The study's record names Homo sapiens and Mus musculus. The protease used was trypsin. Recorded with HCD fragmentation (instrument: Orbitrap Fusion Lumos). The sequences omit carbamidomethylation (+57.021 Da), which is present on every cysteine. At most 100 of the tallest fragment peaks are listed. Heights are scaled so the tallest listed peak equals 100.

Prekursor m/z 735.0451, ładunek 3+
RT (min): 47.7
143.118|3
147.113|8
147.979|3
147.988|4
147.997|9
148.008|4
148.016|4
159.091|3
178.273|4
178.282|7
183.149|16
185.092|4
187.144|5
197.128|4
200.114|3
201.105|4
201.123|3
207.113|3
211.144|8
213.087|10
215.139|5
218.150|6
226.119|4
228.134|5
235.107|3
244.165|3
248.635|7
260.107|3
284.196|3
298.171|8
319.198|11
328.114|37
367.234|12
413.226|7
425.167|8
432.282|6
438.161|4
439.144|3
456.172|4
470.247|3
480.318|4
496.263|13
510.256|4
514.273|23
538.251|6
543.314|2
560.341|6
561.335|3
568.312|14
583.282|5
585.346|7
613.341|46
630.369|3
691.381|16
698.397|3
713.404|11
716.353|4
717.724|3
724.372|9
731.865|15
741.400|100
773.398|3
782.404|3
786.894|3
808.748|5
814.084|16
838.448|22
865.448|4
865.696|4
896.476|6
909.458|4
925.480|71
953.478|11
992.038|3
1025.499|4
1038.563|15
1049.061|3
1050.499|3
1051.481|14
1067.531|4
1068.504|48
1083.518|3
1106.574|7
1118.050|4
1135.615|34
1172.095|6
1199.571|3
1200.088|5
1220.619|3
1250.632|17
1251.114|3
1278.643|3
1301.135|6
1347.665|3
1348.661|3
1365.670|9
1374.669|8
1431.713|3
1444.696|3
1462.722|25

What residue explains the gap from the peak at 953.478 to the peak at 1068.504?
The step is 115.026; aspartate (D) has residue mass 115.027 and matches it.

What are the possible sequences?
#1 [Carbamyl]-RNVTVQPDDPISFMQLTAK (85%)
#2 something else (15%)

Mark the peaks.
147.11  y1
218.15  y2
319.20  y3
432.28  y4
560.34  y5
691.38  y6
925.48  y8
1038.56  y9
1135.62  y10
568.31  y10²⁺
1462.72  y13
731.87  y13²⁺
200.11  b1
413.23  b3
514.27  b4
613.34  b5
741.40  b6
838.45  b7
953.48  b8
1068.50  b9
583.28  b10²⁺
1278.64  b11
1365.67  b12
201.12  y2-NH3
543.31  y5-NH3
786.89  y14-H2O²⁺
496.26  b4-H2O
248.64  b4-H2O²⁺
298.17  b5-H2O²⁺
724.37  b6-NH3
1050.50  b9-H2O
1051.48  b9-NH3
1347.67  b12-H2O
585.35  a5
713.40  a6
183.15  internal-PI-CO
185.09  internal-PD-CO
187.14  internal-LT-CO
197.13  internal-LT-H2O
207.11  internal-SF-CO
211.14  internal-PI
213.09  internal-PD
215.14  internal-LT
226.12  internal-QP
228.13  internal-VQ
235.11  internal-SF
260.11  internal-MQ
328.11  internal-PDD
425.17  internal-PDDP
456.17  internal-QPDD
538.25  internal-PDDPI
1348.66  b12-H2O isotope

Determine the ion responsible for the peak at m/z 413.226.
The ion b3 accounts for m/z 413.226: the first 3 residues (RNV), charge 1+.

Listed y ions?
y1, y2, y3, y4, y5, y6, y8, y9, y10 and y13.